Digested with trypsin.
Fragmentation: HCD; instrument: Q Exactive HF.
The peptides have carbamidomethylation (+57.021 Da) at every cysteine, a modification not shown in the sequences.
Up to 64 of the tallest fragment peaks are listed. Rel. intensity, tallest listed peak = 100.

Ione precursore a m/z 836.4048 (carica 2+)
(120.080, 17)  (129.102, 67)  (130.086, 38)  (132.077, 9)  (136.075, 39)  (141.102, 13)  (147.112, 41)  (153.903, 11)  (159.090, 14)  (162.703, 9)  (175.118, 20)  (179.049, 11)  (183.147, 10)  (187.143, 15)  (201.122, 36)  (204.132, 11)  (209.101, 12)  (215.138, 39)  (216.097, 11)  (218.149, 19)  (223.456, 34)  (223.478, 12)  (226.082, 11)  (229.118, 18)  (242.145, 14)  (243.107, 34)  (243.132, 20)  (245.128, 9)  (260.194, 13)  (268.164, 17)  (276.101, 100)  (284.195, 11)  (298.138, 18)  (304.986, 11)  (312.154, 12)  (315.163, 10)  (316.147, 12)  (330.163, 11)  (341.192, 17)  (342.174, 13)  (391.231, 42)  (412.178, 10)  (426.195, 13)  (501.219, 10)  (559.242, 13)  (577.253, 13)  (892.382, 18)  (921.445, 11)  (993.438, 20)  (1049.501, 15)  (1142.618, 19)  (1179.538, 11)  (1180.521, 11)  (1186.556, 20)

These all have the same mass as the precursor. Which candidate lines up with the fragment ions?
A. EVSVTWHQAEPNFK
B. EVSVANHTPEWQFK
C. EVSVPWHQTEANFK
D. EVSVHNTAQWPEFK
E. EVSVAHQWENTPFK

E, that is, EVSVAHQWENTPFK.

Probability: 99%
Fragment annotation:
147.112 → y1
391.231 → y3
921.445 → y7
1049.501 → y8
1186.556 → y9
229.118 → b2
316.147 → b3
1180.521 → b10
129.102 → y1-H2O
130.086 → y1-NH3
298.138 → b3-H2O
201.122 → a2
120.080 → immonium F
159.090 → immonium W